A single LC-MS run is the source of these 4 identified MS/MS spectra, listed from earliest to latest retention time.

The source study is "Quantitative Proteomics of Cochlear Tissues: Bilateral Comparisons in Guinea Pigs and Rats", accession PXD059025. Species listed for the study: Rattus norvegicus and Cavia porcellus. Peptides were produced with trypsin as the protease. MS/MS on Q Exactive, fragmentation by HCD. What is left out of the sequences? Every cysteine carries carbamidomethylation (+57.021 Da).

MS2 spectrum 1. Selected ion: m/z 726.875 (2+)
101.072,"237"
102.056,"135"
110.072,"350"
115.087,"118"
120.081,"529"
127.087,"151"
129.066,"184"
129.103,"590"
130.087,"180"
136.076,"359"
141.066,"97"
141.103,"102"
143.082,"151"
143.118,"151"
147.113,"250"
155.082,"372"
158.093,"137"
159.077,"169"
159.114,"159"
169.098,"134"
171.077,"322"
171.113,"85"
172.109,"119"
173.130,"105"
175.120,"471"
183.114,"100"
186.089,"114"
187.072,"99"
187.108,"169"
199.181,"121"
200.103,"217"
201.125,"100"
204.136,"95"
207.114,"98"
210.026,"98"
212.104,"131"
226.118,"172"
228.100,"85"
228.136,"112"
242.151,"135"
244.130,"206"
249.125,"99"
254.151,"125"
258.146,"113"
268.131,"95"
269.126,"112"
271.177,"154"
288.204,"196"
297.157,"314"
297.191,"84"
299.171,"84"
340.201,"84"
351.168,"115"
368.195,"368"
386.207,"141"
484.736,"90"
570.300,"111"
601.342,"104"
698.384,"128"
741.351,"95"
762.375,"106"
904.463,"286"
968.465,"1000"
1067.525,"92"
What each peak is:
175.12 y1 +R
570.30 y6
968.47 y10
484.74 y10 2+
1067.53 y11 +V
187.11 b2 +SV
244.13 b3 +G
386.21 b5 +AA
158.09 y1-NH3
904.46 y10-CH4SO
169.10 b2-H2O
226.12 b3-H2O
297.16 b4-H2O
368.20 b5-H2O
159.11 a2
200.10 GAA internal
228.14 VGA internal
242.15 AAV internal
254.15 VPG internal
299.17 VGAA internal
Sequence: SVGAAVPGPM[Oxidation]GPSGPR, probability 90%

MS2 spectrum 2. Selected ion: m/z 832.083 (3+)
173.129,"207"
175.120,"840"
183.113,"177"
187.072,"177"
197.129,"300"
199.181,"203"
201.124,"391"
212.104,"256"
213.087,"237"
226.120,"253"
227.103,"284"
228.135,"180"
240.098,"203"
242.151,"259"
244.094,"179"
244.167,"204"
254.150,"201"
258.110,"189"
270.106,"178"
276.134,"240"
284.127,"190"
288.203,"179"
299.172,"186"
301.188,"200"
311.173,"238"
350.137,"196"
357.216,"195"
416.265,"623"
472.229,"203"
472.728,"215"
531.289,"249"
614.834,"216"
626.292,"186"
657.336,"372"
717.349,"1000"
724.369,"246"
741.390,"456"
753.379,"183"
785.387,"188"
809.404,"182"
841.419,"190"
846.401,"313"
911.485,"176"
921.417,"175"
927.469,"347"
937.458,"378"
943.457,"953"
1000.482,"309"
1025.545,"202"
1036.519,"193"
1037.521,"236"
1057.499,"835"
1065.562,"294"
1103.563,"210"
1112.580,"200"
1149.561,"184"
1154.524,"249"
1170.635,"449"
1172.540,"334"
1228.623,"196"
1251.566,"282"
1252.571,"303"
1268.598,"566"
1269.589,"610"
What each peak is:
175.12 y1 +R
288.20 y2 +I
416.27 y3 +Q
531.29 y4 +D
717.35 y6 +GE
846.40 y7 +E
943.46 y8 +P
472.23 y8 2+
1000.48 y9 +G
1057.50 y10 +G
1268.60 y12 +PN
357.22 b3 +KID
741.39 b7
927.47 b8 +W
1154.52 y11-NH3
1251.57 y12-NH3
626.29 y12-NH3 2+
724.37 b7-NH3
187.07 DA internal
212.10 PN internal
213.09 DP internal
227.10 PE internal
242.15 QI internal
244.09 DQ internal
258.11 DAA internal
284.13 ADP internal
472.73 y8 2+ isotope
1252.57 y12-NH3 isotope
Sequence: KIDAAQNWLADPNGGPEGEDQIR, probability 99%

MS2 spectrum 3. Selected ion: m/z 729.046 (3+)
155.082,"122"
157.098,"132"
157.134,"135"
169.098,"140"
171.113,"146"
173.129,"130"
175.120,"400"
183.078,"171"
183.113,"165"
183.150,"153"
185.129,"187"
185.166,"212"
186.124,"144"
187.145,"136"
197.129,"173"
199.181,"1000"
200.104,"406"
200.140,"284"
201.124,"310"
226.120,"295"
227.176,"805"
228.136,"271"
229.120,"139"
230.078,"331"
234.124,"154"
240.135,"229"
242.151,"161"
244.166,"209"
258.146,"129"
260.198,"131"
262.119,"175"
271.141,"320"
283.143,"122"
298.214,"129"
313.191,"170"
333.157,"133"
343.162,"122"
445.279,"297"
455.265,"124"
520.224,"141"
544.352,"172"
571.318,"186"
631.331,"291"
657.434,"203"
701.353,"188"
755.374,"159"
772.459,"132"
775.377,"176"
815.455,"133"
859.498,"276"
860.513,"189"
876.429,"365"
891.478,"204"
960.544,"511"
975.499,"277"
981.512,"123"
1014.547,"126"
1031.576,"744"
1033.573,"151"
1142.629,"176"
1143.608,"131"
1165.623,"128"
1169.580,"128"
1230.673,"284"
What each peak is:
260.20 y2 +IK
631.33 y6
775.38 y8 +GS
876.43 y9 +T
975.50 y10 +V
1169.58 y12 +GH
157.10 b2 +GV
271.14 b3 +N
Sequence: GVNFAVVITDGHVTGSPCGGIK, probability 90%
Probable co-eluting peptide: ILAQATSDLVNAIK, 2+, precursor 728.93. Ions: b2 227.18, b3 298.21, y4 445.28, y5 544.35, y6 657.43, y7 772.46, y8 859.50, y9 960.54, y10 1031.58, y12 1230.67

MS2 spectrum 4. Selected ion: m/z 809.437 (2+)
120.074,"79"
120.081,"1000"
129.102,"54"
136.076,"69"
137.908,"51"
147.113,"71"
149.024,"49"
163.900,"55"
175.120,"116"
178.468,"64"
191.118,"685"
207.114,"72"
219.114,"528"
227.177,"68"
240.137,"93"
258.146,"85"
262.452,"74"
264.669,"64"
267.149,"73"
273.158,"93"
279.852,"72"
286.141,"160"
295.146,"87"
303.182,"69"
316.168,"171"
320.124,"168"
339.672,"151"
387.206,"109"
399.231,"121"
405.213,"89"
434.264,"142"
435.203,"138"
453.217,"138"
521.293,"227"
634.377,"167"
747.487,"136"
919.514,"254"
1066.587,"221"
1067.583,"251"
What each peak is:
147.11 y1 +K
434.26 y4 +SSI
521.29 y5 +S
634.38 y6 +L
919.51 y9 +GDI
1066.59 y10 +F
219.11 b2 +AF
453.22 b4 +FS
129.10 y1-H2O
435.20 b4-H2O
191.12 a2
227.18 IL internal
267.15 FF-CO internal
286.14 GDI internal
295.15 FF internal
320.12 FGD internal
120.08 F immonium
1067.58 y10 isotope
Sequence: AFFSVFGDILSSSIK, probability 99%